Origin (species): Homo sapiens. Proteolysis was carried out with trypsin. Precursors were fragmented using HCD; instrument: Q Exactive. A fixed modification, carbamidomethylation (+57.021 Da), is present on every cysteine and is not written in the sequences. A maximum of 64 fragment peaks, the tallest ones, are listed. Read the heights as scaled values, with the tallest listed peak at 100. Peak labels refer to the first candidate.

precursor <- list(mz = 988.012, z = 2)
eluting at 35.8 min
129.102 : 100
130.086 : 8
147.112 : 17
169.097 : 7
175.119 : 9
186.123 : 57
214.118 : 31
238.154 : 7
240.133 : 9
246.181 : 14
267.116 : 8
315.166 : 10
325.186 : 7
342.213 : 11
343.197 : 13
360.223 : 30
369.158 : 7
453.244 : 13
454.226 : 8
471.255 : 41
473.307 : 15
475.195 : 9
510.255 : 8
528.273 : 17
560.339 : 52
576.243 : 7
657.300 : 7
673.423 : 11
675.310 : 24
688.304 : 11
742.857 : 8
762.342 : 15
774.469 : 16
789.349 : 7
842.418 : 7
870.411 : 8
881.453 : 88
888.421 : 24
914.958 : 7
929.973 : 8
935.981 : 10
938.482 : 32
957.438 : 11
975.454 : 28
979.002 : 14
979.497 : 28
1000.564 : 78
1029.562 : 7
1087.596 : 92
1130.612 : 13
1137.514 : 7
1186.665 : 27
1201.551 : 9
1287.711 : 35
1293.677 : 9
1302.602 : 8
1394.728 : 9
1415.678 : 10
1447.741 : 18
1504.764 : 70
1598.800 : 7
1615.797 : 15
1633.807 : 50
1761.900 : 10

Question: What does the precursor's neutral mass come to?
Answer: Using (m/z − 1.00728) × 2, the mass is 1974.009 Da.

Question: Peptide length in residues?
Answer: The peptide has 18 residues.

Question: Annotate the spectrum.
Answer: 129.102 (y1-18), 1087.596 (y10), 881.453 (y16^2), 1000.564 (y9), 1504.764 (y14), 186.123 (a2), 560.339 (y5), 1633.807 (y15), 471.255 (b4), 1287.711 (y12), 214.118 (b2), 360.223 (y3), 979.497 (precursor-17^2), 975.454 (b9), 1186.665 (y11), 888.421 (b8), 1447.741 (y13), 147.112 (y1), 528.273 (b5), 774.469 (y7), 1615.797 (b15), 473.307 (y4), 979.002 (precursor-18^2), 246.181 (y2), 453.244 (b4-18), 343.197 (y3-17), 342.213 (b3), 957.438 (b9-18), 688.304 (b6), 673.423 (y6), 1761.900 (y16), 1415.678 (b13), 315.166 (internal KEG), 1201.551 (b11), 475.195 (internal KEGC), 1302.602 (b12), 454.226 (b4-17), 870.411 (b8-18), 130.086 (y1-17), 742.857 (b14-18^2), 325.186 (b3-17), 914.958 (b17^2), 789.349 (b7)

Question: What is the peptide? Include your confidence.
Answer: NVKEGCTVSPETISLNVK - confident, 99%